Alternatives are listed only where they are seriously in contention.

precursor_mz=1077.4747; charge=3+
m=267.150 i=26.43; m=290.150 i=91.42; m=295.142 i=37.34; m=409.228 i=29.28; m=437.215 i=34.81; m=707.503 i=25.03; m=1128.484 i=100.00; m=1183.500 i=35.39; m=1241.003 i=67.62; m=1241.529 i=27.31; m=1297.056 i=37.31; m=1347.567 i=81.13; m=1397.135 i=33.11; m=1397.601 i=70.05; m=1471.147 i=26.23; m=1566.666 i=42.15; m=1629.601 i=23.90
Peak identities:
ion	m/z
y10	1128.484
b3	290.150
y24^2+	1397.601
y21^2+	1241.003
FF internal	295.142
y20^2+	1183.500
b4	437.215
FF-28 internal	267.150
y25^2+	1471.147
Sequence: AAFFVTLDETEQ[+0.9840]GYREEDPETSMDSYAK
How sure: long shot
Competing matches: AAFFVTLDETEQGYREEDPETSMDSYAK isolated at M+1 - long shot
Measured neutral mass: 3229.402 Da

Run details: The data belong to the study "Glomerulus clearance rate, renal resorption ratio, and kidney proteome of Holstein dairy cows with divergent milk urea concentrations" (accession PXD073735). Sample source (organism): Bos taurus. Sample conditions: strain: German Holstein; material: kidney cortex and medulla; medium: total mixed ration, 15% crude protein. Enzyme: trypsin. Tandem mass spectra were obtained on Q Exactive HF.